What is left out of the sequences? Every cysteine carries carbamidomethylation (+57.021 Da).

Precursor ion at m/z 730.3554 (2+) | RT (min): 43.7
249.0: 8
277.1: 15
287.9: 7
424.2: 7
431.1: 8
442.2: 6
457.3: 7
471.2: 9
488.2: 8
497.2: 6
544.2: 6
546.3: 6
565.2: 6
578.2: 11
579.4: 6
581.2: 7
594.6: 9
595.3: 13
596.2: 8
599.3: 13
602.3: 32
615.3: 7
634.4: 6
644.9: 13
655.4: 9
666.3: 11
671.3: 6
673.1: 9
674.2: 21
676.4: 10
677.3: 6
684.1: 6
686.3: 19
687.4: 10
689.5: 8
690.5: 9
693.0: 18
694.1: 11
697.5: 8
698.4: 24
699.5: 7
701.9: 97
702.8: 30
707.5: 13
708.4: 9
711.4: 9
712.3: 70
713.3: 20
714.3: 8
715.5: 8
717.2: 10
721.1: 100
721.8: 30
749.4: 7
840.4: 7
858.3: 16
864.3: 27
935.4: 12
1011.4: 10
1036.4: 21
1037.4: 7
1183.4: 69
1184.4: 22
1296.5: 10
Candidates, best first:
1. (+26.02)-HIFTAFDTYYR (moderate, 80%)
Precursor neutral mass: 1458.696 Da
Marked peaks:
249.0: 8 "a(2)"
277.1: 15 "b(2)"
287.9: 7 "?"
424.2: 7 "b(3)"
431.1: 8 "?"
442.2: 6 "?"
457.3: 7 "?"
471.2: 9 "?"
488.2: 8 "?"
497.2: 6 "a(4)"
544.2: 6 "?"
546.3: 6 "?"
565.2: 6 "?"
578.2: 11 "b(5)-H2O"
579.4: 6 "?"
581.2: 7 "?"
594.6: 9 "?"
595.3: 13 "?"
596.2: 8 "?"
599.3: 13 "?"
602.3: 32 "y(4)"
615.3: 7 "?"
634.4: 6 "?"
644.9: 13 "?"
655.4: 9 "?"
666.3: 11 "?"
671.3: 6 "?"
673.1: 9 "?"
674.2: 21 "?"
676.4: 10 "?"
677.3: 6 "?"
684.1: 6 "?"
686.3: 19 "?"
687.4: 10 "?"
689.5: 8 "?"
690.5: 9 "?"
693.0: 18 "?"
694.1: 11 "?"
697.5: 8 "?"
698.4: 24 "?"
699.5: 7 "?"
701.9: 97 "?"
702.8: 30 "?"
707.5: 13 "?"
708.4: 9 "?"
711.4: 9 "?"
712.3: 70 "?"
713.3: 20 "?"
714.3: 8 "?"
715.5: 8 "?"
717.2: 10 "y(5)"
721.1: 100 "parent-H2O++"
721.8: 30 "?"
749.4: 7 "?"
840.4: 7 "b(7)-H2O"
858.3: 16 "b(7)"
864.3: 27 "y(6)"
935.4: 12 "y(7)"
1011.4: 10 "?"
1036.4: 21 "y(8)"
1037.4: 7 "y(8) 13C"
1183.4: 69 "y(9)"
1184.4: 22 "y(9) 13C"
1296.5: 10 "y(10)"

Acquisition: Experimental condition: run type: standard; material: synthetic tryptic peptide pool. Instrument and fragmentation method: Orbitrap Fusion ETD, CID. Low-resolution MS/MS; allow 0.5 m/z on fragment masses. No biological sample was used; the peptides were synthesised.